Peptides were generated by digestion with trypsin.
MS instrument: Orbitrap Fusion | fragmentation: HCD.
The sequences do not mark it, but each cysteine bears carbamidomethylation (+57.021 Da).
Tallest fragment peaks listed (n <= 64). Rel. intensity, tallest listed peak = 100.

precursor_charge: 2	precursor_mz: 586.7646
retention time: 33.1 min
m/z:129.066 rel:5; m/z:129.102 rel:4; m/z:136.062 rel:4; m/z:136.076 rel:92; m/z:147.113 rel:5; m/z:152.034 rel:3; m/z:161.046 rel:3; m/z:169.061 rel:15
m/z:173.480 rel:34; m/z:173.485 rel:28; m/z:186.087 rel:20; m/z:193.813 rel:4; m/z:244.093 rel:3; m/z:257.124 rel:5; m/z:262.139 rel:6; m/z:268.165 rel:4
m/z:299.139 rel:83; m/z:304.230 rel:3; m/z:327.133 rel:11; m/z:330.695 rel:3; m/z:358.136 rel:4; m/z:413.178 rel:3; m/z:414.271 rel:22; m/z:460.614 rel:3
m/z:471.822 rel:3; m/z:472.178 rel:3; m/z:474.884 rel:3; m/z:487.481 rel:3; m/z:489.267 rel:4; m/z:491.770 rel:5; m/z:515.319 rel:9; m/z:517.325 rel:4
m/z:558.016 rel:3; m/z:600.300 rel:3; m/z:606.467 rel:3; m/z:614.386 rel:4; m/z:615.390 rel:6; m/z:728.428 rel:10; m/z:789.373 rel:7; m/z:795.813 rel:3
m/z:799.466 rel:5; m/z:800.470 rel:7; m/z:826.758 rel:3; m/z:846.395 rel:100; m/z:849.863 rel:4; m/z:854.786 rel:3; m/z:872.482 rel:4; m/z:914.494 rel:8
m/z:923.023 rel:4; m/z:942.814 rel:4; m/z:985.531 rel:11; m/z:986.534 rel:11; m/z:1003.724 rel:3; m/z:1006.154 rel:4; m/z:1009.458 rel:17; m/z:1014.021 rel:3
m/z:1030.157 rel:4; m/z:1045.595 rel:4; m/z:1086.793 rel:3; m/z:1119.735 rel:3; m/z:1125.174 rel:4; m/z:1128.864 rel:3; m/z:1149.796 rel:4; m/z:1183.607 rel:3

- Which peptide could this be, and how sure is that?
  YYGGNENIDK (prob. 99%)

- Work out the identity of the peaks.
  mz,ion
846.395,y8
136.076,imm Y
299.139,a2
1009.458,y9
327.133,b2
789.373,y7
262.139,y2
147.113,y1
358.136,int. NEN
489.267,y4
129.102,y1-H2O
244.093,int. NE
600.300,y5-H2O
Apparently also in the isolation window: GQADANVTPAVK, charge 2, m/z 585.81; its peaks: b2 186.087, b3 257.124, y4 414.271, y5 515.319, y6 614.386, y7 728.428, y8 799.466, y9 914.494, y10 985.531